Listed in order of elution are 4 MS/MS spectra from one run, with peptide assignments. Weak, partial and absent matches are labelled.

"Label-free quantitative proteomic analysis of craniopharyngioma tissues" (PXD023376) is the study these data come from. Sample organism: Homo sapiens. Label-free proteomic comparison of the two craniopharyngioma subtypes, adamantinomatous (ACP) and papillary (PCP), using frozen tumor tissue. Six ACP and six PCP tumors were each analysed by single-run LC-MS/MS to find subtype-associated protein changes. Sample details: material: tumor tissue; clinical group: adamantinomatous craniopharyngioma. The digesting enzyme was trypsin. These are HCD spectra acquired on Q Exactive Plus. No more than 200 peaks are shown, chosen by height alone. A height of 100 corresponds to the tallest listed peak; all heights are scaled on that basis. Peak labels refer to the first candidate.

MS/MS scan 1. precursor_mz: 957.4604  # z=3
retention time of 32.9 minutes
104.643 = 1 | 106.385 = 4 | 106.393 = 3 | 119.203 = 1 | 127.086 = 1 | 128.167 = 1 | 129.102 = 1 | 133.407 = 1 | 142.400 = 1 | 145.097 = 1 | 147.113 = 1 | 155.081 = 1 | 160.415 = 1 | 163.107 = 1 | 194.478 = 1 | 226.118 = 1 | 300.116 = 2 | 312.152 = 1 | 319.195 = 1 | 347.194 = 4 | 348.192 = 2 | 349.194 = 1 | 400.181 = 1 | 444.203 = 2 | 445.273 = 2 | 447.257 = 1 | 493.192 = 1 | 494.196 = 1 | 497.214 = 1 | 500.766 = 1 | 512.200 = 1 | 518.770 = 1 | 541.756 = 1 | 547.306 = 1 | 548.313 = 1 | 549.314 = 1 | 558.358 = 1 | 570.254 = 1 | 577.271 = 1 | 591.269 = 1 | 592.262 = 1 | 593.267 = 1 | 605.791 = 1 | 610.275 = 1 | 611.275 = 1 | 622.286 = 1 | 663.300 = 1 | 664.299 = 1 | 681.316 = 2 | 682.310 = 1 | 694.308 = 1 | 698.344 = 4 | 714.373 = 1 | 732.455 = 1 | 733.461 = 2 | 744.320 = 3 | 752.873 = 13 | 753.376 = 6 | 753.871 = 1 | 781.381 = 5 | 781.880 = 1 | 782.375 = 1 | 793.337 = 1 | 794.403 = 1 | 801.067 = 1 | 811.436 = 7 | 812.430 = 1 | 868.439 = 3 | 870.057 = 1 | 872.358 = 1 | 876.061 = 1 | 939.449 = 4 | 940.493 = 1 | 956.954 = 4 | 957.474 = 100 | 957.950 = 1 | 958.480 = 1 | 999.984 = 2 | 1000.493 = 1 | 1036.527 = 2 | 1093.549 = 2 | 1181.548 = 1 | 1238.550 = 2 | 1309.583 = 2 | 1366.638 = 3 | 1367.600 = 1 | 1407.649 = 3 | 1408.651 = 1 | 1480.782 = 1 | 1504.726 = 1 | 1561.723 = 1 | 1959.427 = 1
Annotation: no ion series assigned
Sequences that fit: no confident match

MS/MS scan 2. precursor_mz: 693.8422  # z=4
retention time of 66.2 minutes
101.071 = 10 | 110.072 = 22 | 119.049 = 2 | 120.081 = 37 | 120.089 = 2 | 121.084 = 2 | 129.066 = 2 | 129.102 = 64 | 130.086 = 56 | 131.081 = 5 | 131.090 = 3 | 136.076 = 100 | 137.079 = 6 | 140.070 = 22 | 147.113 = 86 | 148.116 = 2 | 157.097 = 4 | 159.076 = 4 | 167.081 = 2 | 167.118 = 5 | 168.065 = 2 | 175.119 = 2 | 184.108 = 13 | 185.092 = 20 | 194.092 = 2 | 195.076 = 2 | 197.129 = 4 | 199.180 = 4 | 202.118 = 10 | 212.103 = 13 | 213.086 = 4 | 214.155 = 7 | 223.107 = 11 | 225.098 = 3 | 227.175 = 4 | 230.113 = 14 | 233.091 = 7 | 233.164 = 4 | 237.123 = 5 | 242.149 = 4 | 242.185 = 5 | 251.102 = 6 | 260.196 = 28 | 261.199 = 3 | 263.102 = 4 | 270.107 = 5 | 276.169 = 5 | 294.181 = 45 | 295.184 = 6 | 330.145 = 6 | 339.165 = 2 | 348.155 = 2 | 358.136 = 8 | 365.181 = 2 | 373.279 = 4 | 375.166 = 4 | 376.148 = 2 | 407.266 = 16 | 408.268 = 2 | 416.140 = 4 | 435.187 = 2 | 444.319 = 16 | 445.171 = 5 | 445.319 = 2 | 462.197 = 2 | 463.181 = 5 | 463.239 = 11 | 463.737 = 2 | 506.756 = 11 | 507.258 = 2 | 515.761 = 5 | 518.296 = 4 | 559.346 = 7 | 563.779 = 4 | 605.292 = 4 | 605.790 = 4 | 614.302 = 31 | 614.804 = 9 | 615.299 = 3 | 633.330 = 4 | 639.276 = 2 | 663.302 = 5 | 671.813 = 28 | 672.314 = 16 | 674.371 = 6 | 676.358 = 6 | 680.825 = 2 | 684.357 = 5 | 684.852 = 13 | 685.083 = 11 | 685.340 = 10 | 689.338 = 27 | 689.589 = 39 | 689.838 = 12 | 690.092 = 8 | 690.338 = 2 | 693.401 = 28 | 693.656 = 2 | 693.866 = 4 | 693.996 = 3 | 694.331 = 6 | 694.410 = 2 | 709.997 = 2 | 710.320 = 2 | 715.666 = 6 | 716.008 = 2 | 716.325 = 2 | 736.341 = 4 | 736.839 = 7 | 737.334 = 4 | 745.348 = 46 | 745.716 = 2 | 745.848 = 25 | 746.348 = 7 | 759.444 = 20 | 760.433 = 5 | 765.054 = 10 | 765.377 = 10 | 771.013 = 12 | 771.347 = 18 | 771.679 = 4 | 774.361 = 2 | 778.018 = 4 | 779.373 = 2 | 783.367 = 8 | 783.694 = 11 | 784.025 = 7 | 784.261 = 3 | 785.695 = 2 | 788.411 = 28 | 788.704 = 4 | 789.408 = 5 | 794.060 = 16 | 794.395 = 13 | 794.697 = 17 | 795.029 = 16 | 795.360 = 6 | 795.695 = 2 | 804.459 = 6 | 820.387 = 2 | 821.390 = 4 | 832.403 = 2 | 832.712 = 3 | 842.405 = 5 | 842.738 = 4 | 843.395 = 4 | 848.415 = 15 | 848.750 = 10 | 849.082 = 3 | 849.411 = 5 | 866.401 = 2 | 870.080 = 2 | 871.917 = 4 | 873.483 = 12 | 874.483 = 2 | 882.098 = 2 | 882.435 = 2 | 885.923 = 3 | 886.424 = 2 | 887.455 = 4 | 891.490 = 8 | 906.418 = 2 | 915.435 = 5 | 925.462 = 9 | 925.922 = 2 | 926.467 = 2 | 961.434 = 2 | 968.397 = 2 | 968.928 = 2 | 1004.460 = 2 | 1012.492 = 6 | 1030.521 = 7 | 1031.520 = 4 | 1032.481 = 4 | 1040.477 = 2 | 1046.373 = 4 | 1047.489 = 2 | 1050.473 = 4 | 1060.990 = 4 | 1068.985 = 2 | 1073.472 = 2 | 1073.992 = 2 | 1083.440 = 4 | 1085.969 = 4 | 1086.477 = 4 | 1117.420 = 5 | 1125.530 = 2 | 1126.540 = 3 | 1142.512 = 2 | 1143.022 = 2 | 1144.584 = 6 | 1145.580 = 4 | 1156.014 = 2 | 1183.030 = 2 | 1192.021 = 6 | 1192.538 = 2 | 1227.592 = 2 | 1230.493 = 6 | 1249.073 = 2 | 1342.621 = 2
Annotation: y1+ at 147.113; y2+ at 260.196; y3+ at 373.279; y4+ at 444.319; y5+ at 559.346; y6+ at 674.371; y7+ at 788.411; y8+ at 925.462; y8++ at 463.239; y9+ at 1012.492; y9++ at 506.756; y10+ at 1126.540; y10++ at 563.779; y11+ at 1227.592; y11++ at 614.302; y12+ at 1342.621; y12++ at 671.813; y13++ at 745.348; b2+ at 159.076; b6+ at 676.358; y1-H2O+ at 129.102; y1-NH3+ at 130.086; y2-H2O+ at 242.185; y11-H2O++ at 605.292; y11-NH3++ at 605.790; y12-NH3++ at 663.302; y13-H2O++ at 736.341; y13-NH3++ at 736.839; y16-NH3++ at 925.922; y18-NH3++ at 1040.477; b3-H2O+ at 270.107; b8-H2O+ at 887.455; b11-H2O++ at 633.330; b15-H2O++ at 871.917; b16-H2O++ at 915.435; b20-H2O++ at 1156.014; b21-NH3++ at 1192.021; a2+ at 131.081; prec-H2O++++ at 689.338; prec-NH3++++ at 689.589; LL-CO internal at 199.180; QT-CO internal at 202.118; QT-H2O internal at 212.103; YS-CO internal at 223.107; SH internal at 225.098; LL internal at 227.175; QT internal at 230.113; YS-H2O internal at 233.091; YS internal at 251.102; FD internal at 263.102; FK internal at 276.169; NDDA internal at 416.140; Q(deam)IFK internal at 518.296; immonium Q at 101.071; immonium H at 110.072; immonium F at 120.081; immonium Y at 136.076; immonium F iso1 at 121.084; y1-NH3+ iso1 at 131.090; immonium Y iso1 at 137.079; y1+ iso1 at 148.116; y2+ iso1 at 261.199; y4+ iso1 at 445.319; y8++ iso1 at 463.737; y9++ iso1 at 507.258; y11++ iso1 at 614.804; y12++ iso1 at 672.314; prec-NH3++++ iso1 at 689.838; prec-NH3++++ iso2 at 690.092; prec-NH3++++ iso3 at 690.338; y13-NH3++ iso1 at 737.334; y13++ iso1 at 745.848; y13++ iso2 at 746.348; y7+ iso1 at 789.408; y8+ iso1 at 926.467
Sequences that fit:
1. TGQ(deam)IFKQTYSKFDTNSHNDDALLK	0.60
2. TGQIFKQ(deam)TYSKFDTNSHNDDALLK	0.25

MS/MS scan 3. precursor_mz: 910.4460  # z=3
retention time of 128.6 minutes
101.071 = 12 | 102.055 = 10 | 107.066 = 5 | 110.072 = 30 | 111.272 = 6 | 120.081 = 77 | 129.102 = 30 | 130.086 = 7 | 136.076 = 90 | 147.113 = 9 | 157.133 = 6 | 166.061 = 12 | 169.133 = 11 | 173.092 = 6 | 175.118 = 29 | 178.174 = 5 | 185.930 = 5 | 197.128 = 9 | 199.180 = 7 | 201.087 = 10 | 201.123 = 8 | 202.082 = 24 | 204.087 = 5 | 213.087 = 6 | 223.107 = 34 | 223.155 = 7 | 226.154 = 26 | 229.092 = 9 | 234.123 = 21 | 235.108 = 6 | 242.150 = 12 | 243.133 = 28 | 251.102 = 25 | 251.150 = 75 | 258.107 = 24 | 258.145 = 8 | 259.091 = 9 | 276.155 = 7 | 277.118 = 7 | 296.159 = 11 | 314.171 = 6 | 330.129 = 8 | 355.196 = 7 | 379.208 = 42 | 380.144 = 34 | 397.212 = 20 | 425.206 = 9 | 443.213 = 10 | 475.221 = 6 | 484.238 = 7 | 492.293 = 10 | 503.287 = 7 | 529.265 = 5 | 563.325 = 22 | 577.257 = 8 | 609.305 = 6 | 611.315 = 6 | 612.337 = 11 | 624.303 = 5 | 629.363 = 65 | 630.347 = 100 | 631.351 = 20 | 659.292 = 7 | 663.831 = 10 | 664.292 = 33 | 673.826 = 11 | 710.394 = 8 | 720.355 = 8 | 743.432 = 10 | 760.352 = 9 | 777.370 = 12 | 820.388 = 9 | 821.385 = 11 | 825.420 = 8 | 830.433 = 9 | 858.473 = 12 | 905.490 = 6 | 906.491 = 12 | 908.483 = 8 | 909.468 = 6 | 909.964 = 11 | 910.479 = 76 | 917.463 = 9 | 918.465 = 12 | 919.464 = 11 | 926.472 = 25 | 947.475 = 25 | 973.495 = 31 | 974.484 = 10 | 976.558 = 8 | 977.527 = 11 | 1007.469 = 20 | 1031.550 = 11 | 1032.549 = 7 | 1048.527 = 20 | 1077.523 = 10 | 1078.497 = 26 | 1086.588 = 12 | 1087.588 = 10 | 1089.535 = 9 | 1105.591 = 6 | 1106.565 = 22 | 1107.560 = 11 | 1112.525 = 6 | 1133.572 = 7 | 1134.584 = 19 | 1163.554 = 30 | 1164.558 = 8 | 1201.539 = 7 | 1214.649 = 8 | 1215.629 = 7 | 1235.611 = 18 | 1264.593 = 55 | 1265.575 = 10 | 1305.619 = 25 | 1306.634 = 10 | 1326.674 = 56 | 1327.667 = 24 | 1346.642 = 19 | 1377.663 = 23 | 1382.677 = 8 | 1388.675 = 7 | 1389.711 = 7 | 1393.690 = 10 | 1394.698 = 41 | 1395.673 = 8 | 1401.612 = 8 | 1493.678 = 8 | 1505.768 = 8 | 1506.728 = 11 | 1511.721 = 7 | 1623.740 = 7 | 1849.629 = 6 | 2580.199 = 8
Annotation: y1+ at 147.113; y2+ at 276.155; y5+ at 630.347; y6+ at 743.432; y7+ at 906.491; y8+ at 977.527; y9+ at 1106.565; y10+ at 1235.611; y11+ at 1382.677; y12+ at 1511.721; y13++ at 820.388; b2+ at 251.150; b3+ at 379.208; b4+ at 492.293; b5+ at 563.325; b6+ at 710.394; b7+ at 825.420; b8+ at 926.472; b9+ at 1089.535; b10++ at 609.305; b11+ at 1346.642; b11++ at 673.826; b12+ at 1493.678; y1-H2O+ at 129.102; y1-NH3+ at 130.086; y4-H2O++ at 258.145; y5-H2O+ at 612.337; a2+ at 223.155; EEA internal at 330.129; PKE internal at 355.196; DTY internal at 380.144; PKEQ(deam) internal at 484.238; immonium Q at 101.071; immonium E at 102.055; immonium H at 110.072; immonium F at 120.081; immonium Y at 136.076; y5+ iso1 at 631.351; y9+ iso1 at 1107.560
Sequences that fit:
1. LHQLAFDTYQEFEEAYIPKEQ(deam)K picked at isotope +1	0.90
PTMs: deamidation on Q21 | Bond coverage: 18 of 21 | Order not fixed by the main ion series: L1-H2, P18-E20

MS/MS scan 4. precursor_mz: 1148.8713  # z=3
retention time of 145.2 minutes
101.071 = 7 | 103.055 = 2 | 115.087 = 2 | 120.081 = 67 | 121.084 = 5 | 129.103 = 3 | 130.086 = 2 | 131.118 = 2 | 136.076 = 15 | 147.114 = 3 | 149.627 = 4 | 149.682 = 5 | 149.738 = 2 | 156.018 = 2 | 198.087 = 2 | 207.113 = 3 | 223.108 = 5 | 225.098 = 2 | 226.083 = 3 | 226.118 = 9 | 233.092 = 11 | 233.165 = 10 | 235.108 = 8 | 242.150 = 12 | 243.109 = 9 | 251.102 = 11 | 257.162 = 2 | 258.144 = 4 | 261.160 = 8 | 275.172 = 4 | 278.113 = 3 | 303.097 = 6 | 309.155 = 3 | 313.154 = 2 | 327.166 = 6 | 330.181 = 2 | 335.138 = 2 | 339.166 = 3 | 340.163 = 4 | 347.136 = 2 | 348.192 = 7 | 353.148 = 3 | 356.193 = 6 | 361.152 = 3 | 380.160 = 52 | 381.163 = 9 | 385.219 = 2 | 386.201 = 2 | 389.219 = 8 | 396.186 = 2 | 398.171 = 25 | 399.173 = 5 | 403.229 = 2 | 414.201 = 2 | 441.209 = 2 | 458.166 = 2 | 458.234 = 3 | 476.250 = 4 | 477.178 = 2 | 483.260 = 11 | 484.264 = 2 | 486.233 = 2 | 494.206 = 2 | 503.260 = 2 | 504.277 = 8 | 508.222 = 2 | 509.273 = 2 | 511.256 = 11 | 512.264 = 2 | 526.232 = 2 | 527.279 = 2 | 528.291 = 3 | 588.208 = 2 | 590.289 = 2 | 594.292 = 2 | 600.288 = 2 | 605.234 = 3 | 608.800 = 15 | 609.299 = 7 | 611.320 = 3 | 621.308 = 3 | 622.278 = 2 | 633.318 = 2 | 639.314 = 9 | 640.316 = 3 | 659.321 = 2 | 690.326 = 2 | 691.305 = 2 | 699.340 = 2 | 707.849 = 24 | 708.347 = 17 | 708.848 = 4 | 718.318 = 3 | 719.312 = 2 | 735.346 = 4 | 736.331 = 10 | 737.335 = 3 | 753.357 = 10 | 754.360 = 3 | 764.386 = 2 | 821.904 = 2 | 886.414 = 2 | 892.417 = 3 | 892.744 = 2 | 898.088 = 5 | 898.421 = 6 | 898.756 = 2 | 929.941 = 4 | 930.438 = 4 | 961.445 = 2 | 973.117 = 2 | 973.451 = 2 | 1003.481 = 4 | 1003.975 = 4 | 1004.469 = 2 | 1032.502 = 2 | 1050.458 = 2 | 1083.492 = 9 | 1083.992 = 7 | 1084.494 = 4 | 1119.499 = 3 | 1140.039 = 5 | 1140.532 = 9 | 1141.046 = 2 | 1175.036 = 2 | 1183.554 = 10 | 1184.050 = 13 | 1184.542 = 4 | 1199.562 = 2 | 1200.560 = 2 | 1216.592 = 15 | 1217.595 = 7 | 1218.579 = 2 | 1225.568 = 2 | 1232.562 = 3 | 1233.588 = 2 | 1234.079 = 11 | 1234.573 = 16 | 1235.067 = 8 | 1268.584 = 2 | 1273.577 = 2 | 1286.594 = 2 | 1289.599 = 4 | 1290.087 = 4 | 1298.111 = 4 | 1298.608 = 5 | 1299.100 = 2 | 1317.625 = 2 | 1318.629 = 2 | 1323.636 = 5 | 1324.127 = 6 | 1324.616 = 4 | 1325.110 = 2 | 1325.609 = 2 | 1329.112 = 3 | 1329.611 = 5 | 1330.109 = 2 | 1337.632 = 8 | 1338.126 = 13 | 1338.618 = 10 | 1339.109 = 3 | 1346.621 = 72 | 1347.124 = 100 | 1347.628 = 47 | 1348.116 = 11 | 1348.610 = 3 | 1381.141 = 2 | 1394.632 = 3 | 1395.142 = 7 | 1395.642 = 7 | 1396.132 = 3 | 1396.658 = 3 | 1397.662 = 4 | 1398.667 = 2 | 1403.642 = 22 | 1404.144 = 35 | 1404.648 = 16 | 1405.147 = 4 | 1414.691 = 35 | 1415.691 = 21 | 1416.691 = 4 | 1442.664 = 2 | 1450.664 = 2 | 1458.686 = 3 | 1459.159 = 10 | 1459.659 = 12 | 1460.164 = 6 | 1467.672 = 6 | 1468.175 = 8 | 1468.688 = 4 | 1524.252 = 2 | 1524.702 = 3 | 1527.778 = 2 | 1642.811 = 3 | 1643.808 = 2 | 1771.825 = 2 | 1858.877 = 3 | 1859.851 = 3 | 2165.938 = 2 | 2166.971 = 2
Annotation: y1+ at 147.114; y2+ at 275.172; y3+ at 403.229; y4+ at 504.277; y5+ at 633.318; y8+ at 1032.502; y10+ at 1216.592; y10++ at 608.800; y11+ at 1317.625; y11++ at 659.321; y12+ at 1414.691; y12++ at 707.849; y13+ at 1527.778; y13++ at 764.386; y14+ at 1642.811; y14++ at 821.904; y15+ at 1771.825; y15++ at 886.414; y16+ at 1858.877; y16++ at 929.941; y17++ at 1003.481; y18++ at 1083.492; y19++ at 1140.039; y20++ at 1183.554; y21++ at 1234.079; y22++ at 1298.111; y23++ at 1346.621; y24++ at 1403.642; y25++ at 1467.672; b2+ at 251.102; b3+ at 398.171; b4+ at 511.256; b5+ at 639.314; b6+ at 753.357; y1-H2O+ at 129.103; y1-NH3+ at 130.086; y2-H2O+ at 257.162; y2-NH3+ at 258.144; y3-H2O+ at 385.219; y3-NH3+ at 386.201; y10-NH3+ at 1199.562; y10-NH3++ at 600.288; y12-NH3+ at 1397.662; y12-NH3++ at 699.340; y20-NH3++ at 1175.036; y21-NH3++ at 1225.568; y22-NH3++ at 1289.599; y23-H2O++ at 1337.632; y24-H2O++ at 1394.632; y24-NH3++ at 1395.142; y25-H2O++ at 1458.686; y25-NH3++ at 1459.159; b2-H2O+ at 233.092; b3-H2O+ at 380.160; b5-H2O+ at 621.308; b5-NH3+ at 622.278; b6-H2O+ at 735.346; b6-NH3+ at 736.331; b8-NH3+ at 961.445; a2+ at 223.108; a4+ at 483.260; a5+ at 611.320; SF-CO internal at 207.113; PQ internal at 226.118; FL-CO internal at 233.165; SF internal at 235.108; LQ internal at 242.150; QN internal at 243.109; FL internal at 261.160; PQT-H2O internal at 309.155; PQT internal at 327.166; SFL-H2O internal at 330.181; QNP internal at 340.163; SFL internal at 348.192; LQN internal at 356.193; SLC(cam) internal at 361.152; FLQ internal at 389.219; PQTS internal at 414.201; NPQT internal at 441.209; SFLQ internal at 476.250; FLQN internal at 503.260; SLC(cam)F internal at 508.222; PQTSL internal at 527.279; immonium Q at 101.071; immonium F at 120.081; immonium Y at 136.076; immonium F iso1 at 121.084; b3-H2O+ iso1 at 381.163; b3+ iso1 at 399.173; a4+ iso1 at 484.264; b4+ iso1 at 512.264; y10++ iso1 at 609.299; b5+ iso1 at 640.316; y12++ iso1 at 708.347; y12++ iso2 at 708.848; b6-NH3+ iso1 at 737.335; b6+ iso1 at 754.360; y16++ iso1 at 930.438; y17++ iso1 at 1003.975; y17++ iso2 at 1004.469; y18++ iso1 at 1083.992; y18++ iso2 at 1084.494; y19++ iso1 at 1140.532; y20++ iso1 at 1184.050; y20++ iso2 at 1184.542; y10-NH3+ iso1 at 1200.560; y10+ iso1 at 1217.595; y21++ iso1 at 1234.573; y21++ iso2 at 1235.067; y22++ iso1 at 1298.608; y22++ iso2 at 1299.100; y11+ iso1 at 1318.629; y23-H2O++ iso1 at 1338.126; y23-H2O++ iso2 at 1338.618; y23-H2O++ iso3 at 1339.109; y23++ iso1 at 1347.124; y23++ iso2 at 1347.628; y24-NH3++ iso1 at 1395.642; y12-NH3+ iso1 at 1398.667; y24++ iso1 at 1404.144; y24++ iso2 at 1404.648; y24++ iso3 at 1405.147; y12+ iso1 at 1415.691; y12+ iso2 at 1416.691; y25-NH3++ iso1 at 1459.659; y25-NH3++ iso2 at 1460.164; y25++ iso1 at 1468.175; y25++ iso2 at 1468.688; y14+ iso1 at 1643.808
Sequences that fit:
1. YSFLQNPQTSLC(cam)FSES(fo)IPTPSNREETQQK	0.85
PTMs: carbamidomethylation on C12 and formylation on S16 | Bond coverage: 24 of 28 | Order not fixed by the main ion series: Y1-S2, P20-S21, N22-E24